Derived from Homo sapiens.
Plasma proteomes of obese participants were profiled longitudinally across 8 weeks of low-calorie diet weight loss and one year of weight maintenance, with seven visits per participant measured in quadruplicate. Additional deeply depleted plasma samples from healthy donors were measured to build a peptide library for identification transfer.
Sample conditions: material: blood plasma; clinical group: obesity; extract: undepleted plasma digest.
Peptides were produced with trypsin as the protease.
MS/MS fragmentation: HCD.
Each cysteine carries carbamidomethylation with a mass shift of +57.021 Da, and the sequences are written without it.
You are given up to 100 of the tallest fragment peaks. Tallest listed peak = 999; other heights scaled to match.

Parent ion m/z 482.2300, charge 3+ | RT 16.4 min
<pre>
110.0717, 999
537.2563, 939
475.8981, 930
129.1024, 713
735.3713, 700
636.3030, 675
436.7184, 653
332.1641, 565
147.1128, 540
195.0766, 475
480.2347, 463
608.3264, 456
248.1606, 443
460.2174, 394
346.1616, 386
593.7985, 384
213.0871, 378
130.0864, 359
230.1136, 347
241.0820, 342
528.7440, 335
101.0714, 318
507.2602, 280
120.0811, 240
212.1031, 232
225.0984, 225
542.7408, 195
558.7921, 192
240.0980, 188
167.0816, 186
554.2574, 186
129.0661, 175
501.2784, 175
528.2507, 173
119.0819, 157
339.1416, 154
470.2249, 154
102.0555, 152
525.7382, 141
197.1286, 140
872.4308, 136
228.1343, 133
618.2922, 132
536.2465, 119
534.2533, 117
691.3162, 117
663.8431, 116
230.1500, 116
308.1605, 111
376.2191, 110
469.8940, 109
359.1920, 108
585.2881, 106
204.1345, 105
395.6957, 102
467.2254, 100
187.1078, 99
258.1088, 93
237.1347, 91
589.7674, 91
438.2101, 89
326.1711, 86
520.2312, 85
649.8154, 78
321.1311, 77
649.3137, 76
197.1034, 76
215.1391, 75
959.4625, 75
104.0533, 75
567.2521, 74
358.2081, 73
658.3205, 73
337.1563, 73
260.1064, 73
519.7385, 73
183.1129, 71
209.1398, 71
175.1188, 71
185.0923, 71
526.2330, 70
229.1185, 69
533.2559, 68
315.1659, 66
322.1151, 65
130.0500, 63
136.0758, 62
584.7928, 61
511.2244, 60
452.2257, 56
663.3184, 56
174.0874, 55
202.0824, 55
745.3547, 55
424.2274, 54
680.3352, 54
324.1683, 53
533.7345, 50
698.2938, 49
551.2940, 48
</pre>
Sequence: QEINSHVEMQTK picked at isotope +1
Confidence in the match: fairly high
Competing matches: -
Bond coverage: 11 of 11
Protein: Thyroxine-binding globulin (SERPINA7, P05543)
Fragment matches:
y1	147.1128
y2	248.1606
y3	376.2191
y4	507.2602
y5	636.3030
y6	735.3713
y7	872.4308
y7 2+	436.7184
y8	959.4625
y8 2+	480.2347
y9 2+	537.2563
y10 2+	593.7985
y11 2+	658.3205
b2	258.1088
y1-H2O	129.1024
y1-NH3	130.0864
y2-H2O	230.1500
y3-H2O	358.2081
y3-NH3	359.1920
y5-H2O	618.2922
y9-H2O 2+	528.2507
y9-NH3 2+	528.7440
y10-H2O 2+	584.7928
y10-NH3 2+	585.2881
y11-H2O 2+	649.3137
b2-H2O	240.0980
b2-NH3	241.0820
b4-H2O	467.2254
b5-H2O	554.2574
b6-H2O	691.3162
b6-H2O 2+	346.1616
b7-H2O 2+	395.6957
b8-H2O 2+	460.2174
b9-H2O 2+	525.7382
b9-NH3 2+	526.2330
b10-H2O 2+	589.7674
a1	101.0714
a2	230.1136
precursor-H2O 3+	475.8981
int. NS-CO	174.0874
int. SH-CO	197.1034
int. NS	202.0824
int. HV-CO	209.1398
int. SH	225.0984
int. IN	228.1343
int. VE	229.1185
int. HV	237.1347
int. MQ	260.1064
int. INS	315.1659
int. NSH-H2O	321.1311
int. SHV	324.1683
int. NSH	339.1416
int. NSHV	438.2101
int. INSH	452.2257
imm(E)	102.0555
imm(M)	104.0533
imm(H)	110.0717
y11-H2O 2+ isotope	649.8154